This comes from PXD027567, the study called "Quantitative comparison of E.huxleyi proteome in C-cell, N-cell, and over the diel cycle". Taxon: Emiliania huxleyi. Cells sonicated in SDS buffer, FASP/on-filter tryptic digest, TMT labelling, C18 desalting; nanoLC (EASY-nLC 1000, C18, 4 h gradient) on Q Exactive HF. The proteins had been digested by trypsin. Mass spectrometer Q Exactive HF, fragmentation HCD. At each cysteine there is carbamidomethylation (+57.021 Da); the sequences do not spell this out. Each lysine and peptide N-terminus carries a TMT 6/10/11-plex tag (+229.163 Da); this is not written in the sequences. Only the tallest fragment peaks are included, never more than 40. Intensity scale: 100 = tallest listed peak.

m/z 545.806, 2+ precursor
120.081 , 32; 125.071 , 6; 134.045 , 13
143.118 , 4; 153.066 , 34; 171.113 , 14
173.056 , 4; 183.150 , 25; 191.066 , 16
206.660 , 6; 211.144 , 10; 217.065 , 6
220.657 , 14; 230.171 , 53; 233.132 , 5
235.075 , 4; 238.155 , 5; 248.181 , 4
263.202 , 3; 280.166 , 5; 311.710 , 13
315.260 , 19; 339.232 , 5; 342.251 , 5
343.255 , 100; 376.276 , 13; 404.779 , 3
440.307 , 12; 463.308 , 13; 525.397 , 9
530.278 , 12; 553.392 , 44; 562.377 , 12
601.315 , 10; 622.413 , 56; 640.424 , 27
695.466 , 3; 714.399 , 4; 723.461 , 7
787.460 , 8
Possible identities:
1. LPLSM[Oxidation]LGD	0.99
Elemental formula: C45[13C]4H84N9[15N]O15S
Bond coverage: 7 of 7
Measured neutral mass: 1089.597 Da
Order not fixed by the main ion series: none
Marked peaks: 134.045 y1 +D, 191.066 y2 +G, 343.255 b1 +L, 440.307 b2 +P, 553.392 b3 +L, 640.424 b4 +S, 787.460 b5 +M[Oxidation], 173.056 y2-H2O, 622.413 b4-H2O, 723.461 b5-CH4SO, 315.260 a1, 525.397 a3, 143.118 int. LG-CO, 171.113 int. LG, 183.150 int. PL-CO, 211.144 int. PL, 217.065 int. SM[Oxidation]-H2O, 235.075 int. SM[Oxidation], 230.171 tag ion